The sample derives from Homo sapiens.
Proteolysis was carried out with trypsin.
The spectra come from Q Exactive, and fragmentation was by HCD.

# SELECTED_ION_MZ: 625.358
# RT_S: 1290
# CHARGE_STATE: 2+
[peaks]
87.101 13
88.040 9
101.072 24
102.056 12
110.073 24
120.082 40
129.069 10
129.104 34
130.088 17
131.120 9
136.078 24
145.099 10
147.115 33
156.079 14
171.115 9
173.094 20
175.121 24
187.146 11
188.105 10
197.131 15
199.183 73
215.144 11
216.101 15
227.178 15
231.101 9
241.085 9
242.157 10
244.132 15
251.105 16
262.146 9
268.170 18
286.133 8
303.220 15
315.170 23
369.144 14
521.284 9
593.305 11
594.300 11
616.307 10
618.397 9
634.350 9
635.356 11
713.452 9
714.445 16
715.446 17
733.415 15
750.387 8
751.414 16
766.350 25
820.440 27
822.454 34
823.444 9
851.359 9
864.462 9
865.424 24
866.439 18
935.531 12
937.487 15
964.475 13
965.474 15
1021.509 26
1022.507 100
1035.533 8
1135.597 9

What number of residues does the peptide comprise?
Length: 12 residues.

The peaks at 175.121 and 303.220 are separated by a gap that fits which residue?
The residue mass of lysine (K) is 128.095, which matches the gap of 128.099.

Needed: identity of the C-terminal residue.
Residue: arginine (R).

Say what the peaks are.
175.121 y(1)+ +R, 303.220 y(2)+ +K, 751.414 y(6)+, 822.454 y(7)+ +A, 935.531 y(8)+ +I, 173.094 b(2)+ +TA, 244.132 b(3)+ +A, 315.170 b(4)+ +A, 733.415 y(6)-H2O+, 145.099 a(2)+, 88.040 imm D, 136.078 imm Y

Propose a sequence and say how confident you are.
  TAAAIAYGLDKR (very high, 99%)

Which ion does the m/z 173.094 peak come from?
m/z 173.094 corresponds to b(2)+, i.e. the first 2 residues (TA), charge 1+.

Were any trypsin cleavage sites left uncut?
Yes; the enzyme missed 1, after K11.

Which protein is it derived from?
Endoplasmic reticulum chaperone BiP (HSPA5, P11021), residues 203 to 214.